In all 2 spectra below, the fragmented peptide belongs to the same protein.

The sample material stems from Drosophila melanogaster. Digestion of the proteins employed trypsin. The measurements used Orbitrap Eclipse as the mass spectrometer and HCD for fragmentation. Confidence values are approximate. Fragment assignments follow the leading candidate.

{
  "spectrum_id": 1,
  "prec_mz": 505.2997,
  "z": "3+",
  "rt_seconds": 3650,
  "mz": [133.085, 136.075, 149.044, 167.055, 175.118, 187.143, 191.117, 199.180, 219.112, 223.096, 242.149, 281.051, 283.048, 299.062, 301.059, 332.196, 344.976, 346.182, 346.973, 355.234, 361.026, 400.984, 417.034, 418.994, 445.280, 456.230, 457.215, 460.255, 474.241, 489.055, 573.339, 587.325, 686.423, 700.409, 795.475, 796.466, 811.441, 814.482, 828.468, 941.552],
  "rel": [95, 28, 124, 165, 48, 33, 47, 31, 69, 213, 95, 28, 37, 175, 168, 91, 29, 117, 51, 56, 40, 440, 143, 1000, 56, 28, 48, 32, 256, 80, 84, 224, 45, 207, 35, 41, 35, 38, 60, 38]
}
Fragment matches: 474.241 (y4), 587.325 (y5), 700.409 (y6), 346.182 (y3), 332.196 (b3), 573.339 (b5), 219.112 (b2), 828.468 (y7), 355.234 (int IIQ), 445.280 (b4), 457.215 (y4-NH3), 175.118 (y1), 191.117 (a2), 686.423 (b6), 796.466 (b7-H2O), 814.482 (b7), 941.552 (y8), 811.441 (y7-NH3), 456.230 (y4-H2O)
Call: FAIIQLQLLQGNR
Assignment confidence: almost certain, 99%

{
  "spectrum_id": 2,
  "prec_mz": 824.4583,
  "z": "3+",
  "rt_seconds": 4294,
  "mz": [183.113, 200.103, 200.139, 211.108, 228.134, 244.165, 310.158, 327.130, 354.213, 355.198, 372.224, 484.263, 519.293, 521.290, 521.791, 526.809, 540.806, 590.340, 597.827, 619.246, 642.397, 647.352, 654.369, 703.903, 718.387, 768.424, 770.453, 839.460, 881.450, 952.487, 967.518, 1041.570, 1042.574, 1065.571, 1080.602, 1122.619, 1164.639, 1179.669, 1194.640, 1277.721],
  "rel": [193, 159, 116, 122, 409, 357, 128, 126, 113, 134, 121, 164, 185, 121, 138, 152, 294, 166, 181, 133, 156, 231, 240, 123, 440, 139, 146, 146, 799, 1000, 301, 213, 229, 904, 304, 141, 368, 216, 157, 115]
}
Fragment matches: 952.487 (y8), 1065.571 (y9), 881.450 (y7), 718.387 (y6), 228.134 (b2), 1164.639 (y10), 244.165 (y2), 654.369 (b12++), 647.352 (y5), 1041.570 (b19-H2O++), 519.293 (y4), 597.827 (b11++), 200.103 (int AQ), 1194.640 (b11), 1122.619 (y20++), 355.198 (y3-NH3), 327.130 (int PND), 703.903 (b13++), 211.108 (b2-NH3), 372.224 (y3), 200.139 (a2), 1277.721 (y11), 354.213 (y3-H2O)
Call: LNPNDTKVLAQLVIAYAQFQPK
Assignment confidence: almost certain, 99%

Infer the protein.
Signal recognition particle subunit SRP72 (Srp72, Q5BHY9).

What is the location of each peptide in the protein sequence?
FAIIQLQLLQGNR (371-383), LNPNDTKVLAQLVIAYAQFQPK (470-491).

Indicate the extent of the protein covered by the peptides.
covered=35; length=650 residues; coverage=5%